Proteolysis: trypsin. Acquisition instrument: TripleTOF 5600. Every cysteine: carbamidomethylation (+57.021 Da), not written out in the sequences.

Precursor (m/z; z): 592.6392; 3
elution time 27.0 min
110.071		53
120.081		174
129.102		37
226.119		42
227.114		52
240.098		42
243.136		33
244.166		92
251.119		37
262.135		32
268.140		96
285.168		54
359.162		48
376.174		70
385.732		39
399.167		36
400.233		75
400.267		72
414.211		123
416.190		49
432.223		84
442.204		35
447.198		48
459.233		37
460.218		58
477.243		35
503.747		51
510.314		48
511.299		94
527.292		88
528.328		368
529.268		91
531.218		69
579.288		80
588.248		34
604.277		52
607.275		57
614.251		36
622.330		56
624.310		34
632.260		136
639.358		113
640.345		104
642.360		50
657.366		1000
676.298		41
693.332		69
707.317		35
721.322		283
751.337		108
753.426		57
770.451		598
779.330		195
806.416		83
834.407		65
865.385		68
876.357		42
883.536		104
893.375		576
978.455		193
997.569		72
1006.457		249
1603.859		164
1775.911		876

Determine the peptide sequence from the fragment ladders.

The precursor is at m/z 592.6392, its charge is 3+, and its neutral mass is 1774.896 Da.

We read the y series from the C-terminus, starting from water plus a proton (19.018):
y2 244.166: +225.148 = perhaps K + P (order unknown)
y3 400.267: +156.101 = R
y4 528.328: +128.061 = Q
y5 657.366: +129.038 = E
y6 770.451: +113.085 = L/I
y7 883.536: +113.085 = L/I
y8 997.569: +114.033 = N
y 1603.859: +606.290 = an open gap
MH+ exceeds the last y ion by 172.04, corresponding to perhaps D + G (order unknown)

From a start of one proton (1.007), the b ions read from the N-terminal end:
b 416.190: +415.183 = an open gap
b 531.218: +115.028 = D
b 632.260: +101.042 = T
b 779.330: +147.070 = F
b 893.375: +114.045 = N
b 1006.457: +113.082 = L/I

Across the two ladders, b 416.190 to the complement of y 1603.859: 243.14 = perhaps D + K, or R + S (order unknown)

What the steps support is [gap 172.04][gap 243.14]DTFNLLEQR[gap 225.148]; they leave the rest open. Mass does not tell L from I, so L stands for either.

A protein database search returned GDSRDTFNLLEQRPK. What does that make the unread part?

172.04 = GD (calculated 172.048)
243.14 = SR (calculated 243.133)
225.148 = PK (calculated 225.148)
Total: 1774.896 Da calculated, 1774.896 Da from the precursor.

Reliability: 99%
Explained peaks: 120.081 [immonium F], 129.102 [y1-H2O], 243.136 [internal LE], 244.166 [y2], 285.168 [internal QR], 385.732 [y6++], 399.167 [b4-NH3], 400.267 [y3], 414.211 [internal EQR], 416.190 [b4], 447.198 [b8++], 460.218 [internal SRDT], 510.314 [y4-H2O], 511.299 [y4-NH3], 527.292 [internal LEQR], 528.328 [y4], 531.218 [b5], 614.251 [b6-H2O], 632.260 [b6], 639.358 [y5-H2O], 640.345 [y5-NH3], 657.366 [y5], 751.337 [a7], 753.426 [y6-NH3], 770.451 [y6], 779.330 [b7], 865.385 [a8], 876.357 [b8-NH3], 883.536 [y7], 893.375 [b8], 997.569 [y8], 1006.457 [b9], 1603.859 [y13], 1775.911 [precursor]